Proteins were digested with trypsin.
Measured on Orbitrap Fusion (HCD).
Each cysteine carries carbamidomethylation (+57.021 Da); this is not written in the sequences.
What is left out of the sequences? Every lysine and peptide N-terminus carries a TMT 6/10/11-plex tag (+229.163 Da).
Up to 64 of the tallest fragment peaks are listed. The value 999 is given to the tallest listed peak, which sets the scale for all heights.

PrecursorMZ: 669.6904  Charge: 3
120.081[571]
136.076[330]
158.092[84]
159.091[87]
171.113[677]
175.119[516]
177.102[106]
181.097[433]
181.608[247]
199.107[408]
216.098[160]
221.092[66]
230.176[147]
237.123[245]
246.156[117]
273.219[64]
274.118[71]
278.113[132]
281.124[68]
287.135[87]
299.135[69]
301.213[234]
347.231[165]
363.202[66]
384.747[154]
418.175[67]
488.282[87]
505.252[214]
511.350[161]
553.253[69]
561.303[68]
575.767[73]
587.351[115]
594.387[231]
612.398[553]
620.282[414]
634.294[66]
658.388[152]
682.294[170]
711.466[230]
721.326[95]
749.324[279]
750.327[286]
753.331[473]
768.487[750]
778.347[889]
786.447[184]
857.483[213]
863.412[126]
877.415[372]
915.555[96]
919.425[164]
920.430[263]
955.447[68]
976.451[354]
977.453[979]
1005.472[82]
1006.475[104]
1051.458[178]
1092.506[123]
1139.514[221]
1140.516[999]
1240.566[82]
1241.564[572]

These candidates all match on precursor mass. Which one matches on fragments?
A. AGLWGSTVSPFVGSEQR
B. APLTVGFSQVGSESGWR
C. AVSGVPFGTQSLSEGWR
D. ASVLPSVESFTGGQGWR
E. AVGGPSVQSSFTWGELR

Candidate B: APLTVGFSQVGSESGWR. The counts of b and y ions that match are 2 for A, 12 for B, 2 for C, 1 for D and 1 for E.

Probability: 99%
Matched peaks: Imm-F (120.08) | y1-NH3 (158.09) | Imm-W (159.09) | y1 (175.12) | y4 (505.25) | b4 (612.40) | y5 (634.29) | b5 (711.47) | y6 (721.33) | b6 (768.49) | y7 (778.35) | y8 (877.42) | b7 (915.56) | y9 (1005.47) | y10 (1092.51)